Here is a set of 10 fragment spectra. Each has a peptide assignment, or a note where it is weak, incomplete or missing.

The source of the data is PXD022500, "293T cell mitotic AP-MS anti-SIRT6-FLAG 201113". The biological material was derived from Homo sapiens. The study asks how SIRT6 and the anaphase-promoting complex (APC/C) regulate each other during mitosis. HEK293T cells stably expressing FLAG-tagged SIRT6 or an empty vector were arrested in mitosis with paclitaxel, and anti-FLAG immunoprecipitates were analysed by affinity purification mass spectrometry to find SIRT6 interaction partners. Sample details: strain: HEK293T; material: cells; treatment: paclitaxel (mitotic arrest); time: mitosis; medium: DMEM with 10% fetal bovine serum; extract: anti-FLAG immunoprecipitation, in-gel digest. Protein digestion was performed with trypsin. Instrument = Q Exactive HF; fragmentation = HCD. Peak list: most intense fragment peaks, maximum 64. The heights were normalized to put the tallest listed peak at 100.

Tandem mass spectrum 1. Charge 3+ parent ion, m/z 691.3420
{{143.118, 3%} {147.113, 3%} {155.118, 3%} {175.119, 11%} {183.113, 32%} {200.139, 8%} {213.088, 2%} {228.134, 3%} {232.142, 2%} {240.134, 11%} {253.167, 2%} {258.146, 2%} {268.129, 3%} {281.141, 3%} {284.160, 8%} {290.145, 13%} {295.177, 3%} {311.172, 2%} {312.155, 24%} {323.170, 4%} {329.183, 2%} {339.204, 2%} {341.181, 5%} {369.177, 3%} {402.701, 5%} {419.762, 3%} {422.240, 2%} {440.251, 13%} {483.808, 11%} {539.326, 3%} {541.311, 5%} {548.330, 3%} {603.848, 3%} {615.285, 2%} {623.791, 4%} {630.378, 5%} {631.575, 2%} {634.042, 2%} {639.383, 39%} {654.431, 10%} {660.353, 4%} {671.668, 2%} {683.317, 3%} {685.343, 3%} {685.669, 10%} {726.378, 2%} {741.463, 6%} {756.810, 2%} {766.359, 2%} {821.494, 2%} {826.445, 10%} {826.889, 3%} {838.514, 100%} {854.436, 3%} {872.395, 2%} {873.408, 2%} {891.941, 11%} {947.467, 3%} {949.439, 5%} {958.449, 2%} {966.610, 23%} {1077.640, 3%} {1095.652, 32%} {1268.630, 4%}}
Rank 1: no confident match

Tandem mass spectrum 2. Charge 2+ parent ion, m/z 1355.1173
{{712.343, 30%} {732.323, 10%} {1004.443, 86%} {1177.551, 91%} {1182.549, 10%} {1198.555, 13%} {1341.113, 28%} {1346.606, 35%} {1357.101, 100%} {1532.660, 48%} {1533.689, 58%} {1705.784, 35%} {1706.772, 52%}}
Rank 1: no peptide assigned

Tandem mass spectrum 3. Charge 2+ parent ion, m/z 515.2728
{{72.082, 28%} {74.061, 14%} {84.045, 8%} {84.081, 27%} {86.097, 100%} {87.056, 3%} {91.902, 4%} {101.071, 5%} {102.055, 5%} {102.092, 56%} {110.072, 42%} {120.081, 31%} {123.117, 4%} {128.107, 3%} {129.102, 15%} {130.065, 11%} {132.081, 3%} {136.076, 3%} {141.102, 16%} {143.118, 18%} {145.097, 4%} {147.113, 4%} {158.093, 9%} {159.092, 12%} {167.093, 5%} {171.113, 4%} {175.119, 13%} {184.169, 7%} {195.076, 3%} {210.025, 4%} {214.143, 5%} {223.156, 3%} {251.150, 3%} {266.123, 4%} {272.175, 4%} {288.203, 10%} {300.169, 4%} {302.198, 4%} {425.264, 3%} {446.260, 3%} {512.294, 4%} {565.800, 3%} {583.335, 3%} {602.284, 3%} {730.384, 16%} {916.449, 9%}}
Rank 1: unidentified

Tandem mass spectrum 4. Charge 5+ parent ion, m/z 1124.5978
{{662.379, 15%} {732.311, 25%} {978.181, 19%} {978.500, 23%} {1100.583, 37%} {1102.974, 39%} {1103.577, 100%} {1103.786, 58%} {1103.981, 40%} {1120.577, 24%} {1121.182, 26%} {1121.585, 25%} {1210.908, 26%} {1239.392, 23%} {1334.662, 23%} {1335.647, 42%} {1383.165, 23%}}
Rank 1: no reliable match

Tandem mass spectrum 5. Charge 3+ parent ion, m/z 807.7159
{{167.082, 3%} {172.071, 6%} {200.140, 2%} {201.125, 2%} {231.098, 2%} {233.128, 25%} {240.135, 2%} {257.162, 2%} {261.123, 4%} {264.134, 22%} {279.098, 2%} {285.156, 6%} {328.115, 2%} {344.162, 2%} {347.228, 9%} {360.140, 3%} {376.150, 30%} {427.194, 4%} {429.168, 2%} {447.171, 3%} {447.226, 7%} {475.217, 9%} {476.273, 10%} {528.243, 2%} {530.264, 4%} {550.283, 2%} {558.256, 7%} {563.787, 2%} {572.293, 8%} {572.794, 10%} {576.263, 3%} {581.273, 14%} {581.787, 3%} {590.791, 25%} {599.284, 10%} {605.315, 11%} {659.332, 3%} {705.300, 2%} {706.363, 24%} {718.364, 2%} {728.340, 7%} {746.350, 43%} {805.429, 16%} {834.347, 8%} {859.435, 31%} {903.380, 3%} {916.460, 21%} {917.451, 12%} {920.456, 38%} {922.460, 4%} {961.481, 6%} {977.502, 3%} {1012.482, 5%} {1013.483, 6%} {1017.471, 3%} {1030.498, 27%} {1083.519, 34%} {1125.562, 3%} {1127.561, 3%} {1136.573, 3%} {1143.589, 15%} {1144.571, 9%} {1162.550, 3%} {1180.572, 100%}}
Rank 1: not identified

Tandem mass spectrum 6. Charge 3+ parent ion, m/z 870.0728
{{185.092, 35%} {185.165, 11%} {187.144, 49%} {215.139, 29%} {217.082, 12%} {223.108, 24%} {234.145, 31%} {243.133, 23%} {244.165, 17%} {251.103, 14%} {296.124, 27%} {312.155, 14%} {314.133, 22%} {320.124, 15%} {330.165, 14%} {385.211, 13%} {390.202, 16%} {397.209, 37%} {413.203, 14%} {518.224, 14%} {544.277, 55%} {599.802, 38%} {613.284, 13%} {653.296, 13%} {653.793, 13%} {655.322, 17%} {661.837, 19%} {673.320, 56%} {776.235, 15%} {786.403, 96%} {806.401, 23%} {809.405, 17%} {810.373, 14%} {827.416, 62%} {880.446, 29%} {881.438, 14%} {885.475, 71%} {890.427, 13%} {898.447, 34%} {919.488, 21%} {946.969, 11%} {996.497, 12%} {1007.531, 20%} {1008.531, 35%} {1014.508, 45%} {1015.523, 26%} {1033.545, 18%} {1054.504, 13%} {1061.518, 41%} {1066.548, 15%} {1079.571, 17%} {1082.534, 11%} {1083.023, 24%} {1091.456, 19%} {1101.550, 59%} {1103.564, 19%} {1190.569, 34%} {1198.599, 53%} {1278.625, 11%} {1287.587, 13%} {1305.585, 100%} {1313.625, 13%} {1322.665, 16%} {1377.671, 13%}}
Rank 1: no peptide assigned

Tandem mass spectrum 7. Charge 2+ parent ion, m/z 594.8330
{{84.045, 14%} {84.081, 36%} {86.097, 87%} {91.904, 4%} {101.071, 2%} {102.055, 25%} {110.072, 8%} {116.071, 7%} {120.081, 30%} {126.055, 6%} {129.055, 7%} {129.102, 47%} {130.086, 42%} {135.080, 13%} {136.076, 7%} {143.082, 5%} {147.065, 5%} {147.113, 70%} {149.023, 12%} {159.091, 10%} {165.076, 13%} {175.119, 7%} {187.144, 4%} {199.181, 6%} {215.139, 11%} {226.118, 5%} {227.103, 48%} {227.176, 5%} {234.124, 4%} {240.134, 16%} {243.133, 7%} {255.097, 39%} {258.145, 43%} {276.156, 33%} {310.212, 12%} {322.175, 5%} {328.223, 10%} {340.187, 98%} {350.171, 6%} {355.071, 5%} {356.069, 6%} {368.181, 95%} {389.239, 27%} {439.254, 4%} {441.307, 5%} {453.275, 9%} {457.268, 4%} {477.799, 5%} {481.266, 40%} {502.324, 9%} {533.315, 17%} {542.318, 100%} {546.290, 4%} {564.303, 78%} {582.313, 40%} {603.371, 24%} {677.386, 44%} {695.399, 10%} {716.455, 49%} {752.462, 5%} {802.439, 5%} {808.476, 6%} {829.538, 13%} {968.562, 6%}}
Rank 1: none found

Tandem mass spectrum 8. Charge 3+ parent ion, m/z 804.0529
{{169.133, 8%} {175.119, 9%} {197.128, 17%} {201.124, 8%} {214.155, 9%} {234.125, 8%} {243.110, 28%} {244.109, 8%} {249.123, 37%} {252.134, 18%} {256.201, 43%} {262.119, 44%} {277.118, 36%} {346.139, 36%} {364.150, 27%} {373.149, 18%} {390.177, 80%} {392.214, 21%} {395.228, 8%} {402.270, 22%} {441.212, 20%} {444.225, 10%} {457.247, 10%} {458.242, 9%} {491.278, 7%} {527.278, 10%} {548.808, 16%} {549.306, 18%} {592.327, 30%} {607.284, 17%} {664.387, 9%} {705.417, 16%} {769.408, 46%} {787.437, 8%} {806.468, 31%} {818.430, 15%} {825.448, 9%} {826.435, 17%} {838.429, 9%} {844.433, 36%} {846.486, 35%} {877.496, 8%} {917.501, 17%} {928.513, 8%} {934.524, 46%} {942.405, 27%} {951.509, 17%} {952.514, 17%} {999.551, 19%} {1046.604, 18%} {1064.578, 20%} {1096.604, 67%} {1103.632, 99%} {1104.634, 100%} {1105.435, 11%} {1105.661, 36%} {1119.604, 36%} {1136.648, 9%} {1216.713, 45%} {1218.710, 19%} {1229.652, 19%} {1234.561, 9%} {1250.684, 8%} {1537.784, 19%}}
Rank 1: unassigned

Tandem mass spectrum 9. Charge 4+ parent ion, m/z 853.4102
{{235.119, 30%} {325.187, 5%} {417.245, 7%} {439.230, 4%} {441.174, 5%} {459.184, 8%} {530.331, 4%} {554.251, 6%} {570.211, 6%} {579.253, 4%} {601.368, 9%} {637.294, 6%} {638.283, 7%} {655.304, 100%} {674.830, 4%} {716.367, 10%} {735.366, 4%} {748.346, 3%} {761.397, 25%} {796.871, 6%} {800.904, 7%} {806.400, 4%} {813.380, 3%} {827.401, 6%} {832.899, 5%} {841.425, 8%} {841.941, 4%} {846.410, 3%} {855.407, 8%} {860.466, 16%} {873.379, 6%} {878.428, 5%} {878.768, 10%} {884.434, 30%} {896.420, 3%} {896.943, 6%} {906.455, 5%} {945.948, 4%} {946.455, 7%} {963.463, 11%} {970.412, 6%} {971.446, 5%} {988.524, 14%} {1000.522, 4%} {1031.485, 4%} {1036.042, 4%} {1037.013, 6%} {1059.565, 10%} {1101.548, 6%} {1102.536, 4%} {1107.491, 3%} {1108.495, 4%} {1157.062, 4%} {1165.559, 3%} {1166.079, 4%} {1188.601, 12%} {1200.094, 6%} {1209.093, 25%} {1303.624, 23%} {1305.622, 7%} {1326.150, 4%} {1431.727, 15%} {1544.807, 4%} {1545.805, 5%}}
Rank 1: unknown

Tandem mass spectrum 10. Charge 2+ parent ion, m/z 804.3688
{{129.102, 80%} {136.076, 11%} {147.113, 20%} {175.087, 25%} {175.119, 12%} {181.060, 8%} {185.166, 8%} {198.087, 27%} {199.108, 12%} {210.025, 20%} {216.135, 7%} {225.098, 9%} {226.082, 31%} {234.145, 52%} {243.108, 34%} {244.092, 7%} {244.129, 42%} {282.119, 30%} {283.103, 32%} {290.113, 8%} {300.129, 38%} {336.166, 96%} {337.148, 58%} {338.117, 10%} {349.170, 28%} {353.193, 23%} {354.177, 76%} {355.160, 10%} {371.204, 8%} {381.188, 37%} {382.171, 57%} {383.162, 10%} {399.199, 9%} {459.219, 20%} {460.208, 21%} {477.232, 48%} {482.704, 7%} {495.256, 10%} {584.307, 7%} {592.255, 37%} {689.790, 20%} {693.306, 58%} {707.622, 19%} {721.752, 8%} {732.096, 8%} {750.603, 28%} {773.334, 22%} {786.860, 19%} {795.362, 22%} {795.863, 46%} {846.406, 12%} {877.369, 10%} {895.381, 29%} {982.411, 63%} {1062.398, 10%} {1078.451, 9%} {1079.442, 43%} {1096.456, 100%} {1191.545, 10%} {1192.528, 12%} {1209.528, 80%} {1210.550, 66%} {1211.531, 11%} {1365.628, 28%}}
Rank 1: unknown